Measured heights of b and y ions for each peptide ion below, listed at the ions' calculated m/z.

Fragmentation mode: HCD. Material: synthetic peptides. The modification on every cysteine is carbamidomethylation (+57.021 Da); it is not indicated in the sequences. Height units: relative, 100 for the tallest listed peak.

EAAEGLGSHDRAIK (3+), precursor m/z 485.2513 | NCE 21
147.113 1 y1
201.087 15 b2
244.171 1 y4(2+)
272.124 1 b3
301.685 1 y5(2+)
370.214 1 y6(2+)
401.167 1 b4
413.730 2 y7(2+)
442.241 30 y8(2+)
487.335 1 y4
498.783 11 y9(2+)
527.294 100 y10(2+)
591.815 39 y11(2+)
602.362 1 y5
627.333 43 y12(2+)
654.321 2 b13(2+)
662.852 5 y13(2+)

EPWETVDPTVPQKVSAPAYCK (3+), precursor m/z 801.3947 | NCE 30
147.113 11 y1
227.103 5 b2
307.143 24 y2
413.182 8 b3
470.207 11 y3
512.268 10 y9(2+)
542.225 4 b4
624.824 81 y11(2+)
638.297 43 y5
643.272 4 b5
674.358 13 y12(2+)
709.334 11 y6
724.882 4 y13(2+)
773.408 100 y14(2+)
796.366 32 y7
830.922 41 y15(2+)
857.368 6 b7
880.456 28 y16(2+)
895.434 22 y8
930.980 46 y17(2+)
931.470 47 b17(2+)
995.501 17 y18(2+)
1023.529 21 y9
1088.541 19 y19(2+)
1248.641 89 y11

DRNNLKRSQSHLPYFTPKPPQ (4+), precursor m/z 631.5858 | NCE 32
147.076 6 y1
235.142 1 y4(2+)
244.129 12 y2
272.135 1 b2
283.668 6 y5(2+)
334.192 1 y6(2+)
341.182 73 y3
386.178 1 b3
446.232 26 b11(3+)
469.277 6 y4
483.927 40 b12(3+)
516.278 16 b13(3+)
537.785 31 y9(2+)
556.800 1 b9(2+)
566.330 32 y5
570.633 16 b14(3+)
594.327 3 y10(2+)
600.316 3 b10(2+)
613.305 1 b5
619.655 5 b15(3+)
653.338 4 b16(3+)
667.377 16 y6
668.845 60 b11(2+)
685.689 1 b17(3+)
725.387 100 b12(2+)
728.387 1 b18(3+)
760.738 2 b19(3+)
814.446 18 y7
855.445 6 b14(2+)
928.979 3 b15(2+)
977.509 6 y8
979.503 4 b16(2+)
1074.562 10 y9

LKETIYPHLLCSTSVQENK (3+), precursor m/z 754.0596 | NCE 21
147.113 2 y1
242.186 42 b2
261.156 5 y2
371.229 12 b3
390.198 3 y3
472.277 4 b4
491.771 10 b8(2+)
518.257 5 y4
548.313 16 b9(2+)
585.361 9 b5
604.856 14 b10(2+)
639.822 5 y11(2+)
684.871 7 b11(2+)
708.351 5 y12(2+)
756.877 25 y13(2+)
805.405 5 y7
838.409 28 y14(2+)
845.477 13 b7
892.437 7 y8
894.951 8 y15(2+)
935.990 4 b16(2+)
945.475 28 y16(2+)
1000.512 7 b17(2+)
1009.996 100 y17(2+)
1052.468 12 y9
1165.552 7 y10
1278.636 4 y11

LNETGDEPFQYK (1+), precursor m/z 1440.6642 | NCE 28
310.176 4 y2
438.235 9 y3
458.225 3 b4
585.303 3 y4
630.273 4 b6
682.356 100 y5
759.316 8 b7
811.398 34 y6
926.425 6 y7
983.447 14 y8
1003.437 7 b9
1084.495 13 y9
1131.495 10 b10
1213.537 10 y10
1294.559 12 b11
1327.580 3 y11

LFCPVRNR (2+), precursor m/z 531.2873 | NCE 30
175.119 100 y1
261.160 35 b2
321.196 18 y5(2+)
401.211 72 y6(2+)
421.190 16 b3
474.745 21 y7(2+)
801.415 13 y6
887.456 35 b7

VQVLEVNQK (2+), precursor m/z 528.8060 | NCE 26
147.113 1 y1
228.134 75 b2
275.171 2 y2
327.203 19 b3
365.708 1 y6(2+)
389.214 9 y3
415.243 1 y7(2+)
440.287 2 b4
479.272 5 y8(2+)
488.283 11 y4
569.329 2 b5
617.325 19 y5
668.398 1 b6
730.409 48 y6
829.478 100 y7
957.536 3 y8

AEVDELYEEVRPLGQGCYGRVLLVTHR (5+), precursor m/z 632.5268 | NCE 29
175.119 12 y1
201.087 78 b2
207.116 3 y3(2+)
256.651 4 y4(2+)
300.155 9 b3
413.226 12 y3
415.182 4 b4
512.294 11 y4
544.225 7 b5
607.362 14 y10(2+)
609.333 6 y16(3+)
625.378 5 y5
657.309 7 b6
661.367 14 y17(3+)
687.377 9 y11(2+)
694.390 32 y18(3+)
715.888 18 y12(2+)
737.404 56 y19(3+)
772.386 6 b13(2+)
780.418 100 y20(3+)
808.428 20 y14(2+)
834.773 89 y21(3+)
872.467 34 y22(3+)
893.436 4 b16(2+)
913.496 9 y16(2+)
915.482 17 y23(3+)
916.134 15 b24(3+)
953.824 20 y24(3+)